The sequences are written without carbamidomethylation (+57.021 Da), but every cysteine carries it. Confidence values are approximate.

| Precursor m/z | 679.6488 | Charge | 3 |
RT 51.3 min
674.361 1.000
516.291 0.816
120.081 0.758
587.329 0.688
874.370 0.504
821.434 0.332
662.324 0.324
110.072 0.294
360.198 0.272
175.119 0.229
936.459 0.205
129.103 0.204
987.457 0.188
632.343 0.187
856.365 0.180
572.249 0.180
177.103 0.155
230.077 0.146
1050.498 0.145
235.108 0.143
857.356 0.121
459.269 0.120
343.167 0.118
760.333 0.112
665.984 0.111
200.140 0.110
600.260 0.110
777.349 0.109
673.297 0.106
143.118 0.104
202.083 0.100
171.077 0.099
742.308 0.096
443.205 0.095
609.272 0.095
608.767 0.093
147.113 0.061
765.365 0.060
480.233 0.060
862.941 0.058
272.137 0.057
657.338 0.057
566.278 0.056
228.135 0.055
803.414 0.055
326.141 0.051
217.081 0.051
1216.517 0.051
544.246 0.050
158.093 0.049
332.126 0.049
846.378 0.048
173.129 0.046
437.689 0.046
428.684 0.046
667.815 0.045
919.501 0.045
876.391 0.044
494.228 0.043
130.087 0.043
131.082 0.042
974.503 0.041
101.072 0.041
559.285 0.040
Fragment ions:
- y1, 175.119
- y3, 360.198
- y4, 459.269
- y5, 516.291
- y6, 587.329
- y7, 674.361
- y8, 821.434
- y9, 936.459
- y10, 1050.498
- b4, 443.205
- b5, 572.249
- b6, 673.297
- b7, 760.333
- b8, 874.370
- b8²⁺, 437.689
- b9, 987.457
- b9²⁺, 494.228
- b11, 1216.517
- b11²⁺, 608.767
- y1-NH3, 158.093
- y2-NH3, 272.137
- y7-NH3, 657.338
- y8-H2O, 803.414
- b8-H2O, 856.365
- b8-H2O²⁺, 428.684
- b11-NH3²⁺, 600.260
- a2, 131.082
- a8, 846.378
- int. NI-CO, 200.140
- int. SN, 202.083
- int. NI, 228.135
- int. ND, 230.077
- int. FS, 235.108
- imm(H), 110.072
- imm(F), 120.081
- b11²⁺+i, 609.272
Putative peptide: TGFHETSNINDFSAGVANR
Conf.: strong
PTMs: none
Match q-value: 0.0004
Neutral mass: 2035.925 Da
Peptide ends: one end was not made by the enzyme

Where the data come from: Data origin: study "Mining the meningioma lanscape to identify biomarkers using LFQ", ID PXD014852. Taxonomy: Homo sapiens. Conditions of this sample: material: brain tumor tissue; clinical group: meningioma. The peptides come from proteins digested with trypsin. Mass spectrometer: Q Exactive. Fragmentation method: HCD.